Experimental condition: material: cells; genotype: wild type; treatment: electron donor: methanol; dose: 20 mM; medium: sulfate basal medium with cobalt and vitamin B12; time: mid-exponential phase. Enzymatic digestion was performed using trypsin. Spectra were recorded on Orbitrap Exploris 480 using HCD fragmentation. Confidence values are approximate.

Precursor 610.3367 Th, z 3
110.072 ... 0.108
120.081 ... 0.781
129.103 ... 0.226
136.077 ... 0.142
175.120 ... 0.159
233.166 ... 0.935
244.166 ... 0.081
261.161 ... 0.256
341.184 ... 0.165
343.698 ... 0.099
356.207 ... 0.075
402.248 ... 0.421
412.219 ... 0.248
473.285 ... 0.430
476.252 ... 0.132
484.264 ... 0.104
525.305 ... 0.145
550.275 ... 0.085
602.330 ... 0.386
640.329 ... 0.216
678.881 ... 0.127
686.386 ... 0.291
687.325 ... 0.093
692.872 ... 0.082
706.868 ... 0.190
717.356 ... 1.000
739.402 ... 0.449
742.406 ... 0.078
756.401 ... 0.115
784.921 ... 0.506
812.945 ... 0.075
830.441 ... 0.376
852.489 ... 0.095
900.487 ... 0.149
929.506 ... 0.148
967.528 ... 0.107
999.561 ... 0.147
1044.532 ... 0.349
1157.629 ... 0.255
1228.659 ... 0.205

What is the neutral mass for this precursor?
A neutral mass of 1827.988 Da follows from (m/z − 1.00728) × 3.

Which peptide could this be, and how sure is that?
FLPDKAIDVIDEAGAVR
Chance of being right: 0.99

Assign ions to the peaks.
717.356 y7; 233.166 a2; 120.081 imm(F); 784.921 y15(2+); 473.285 y5; 402.248 y4; 602.330 y6; 830.441 y8; 1044.532 y10; 261.161 b2; 1157.629 y11; 412.219 int. PDKA; 640.329 int. PDKAID; 1228.659 y12; 341.184 int. PDK; 175.120 y1; 900.487 b8; 929.506 y9; 999.561 b9; 525.305 int. PDKAI; 678.881 y13(2+)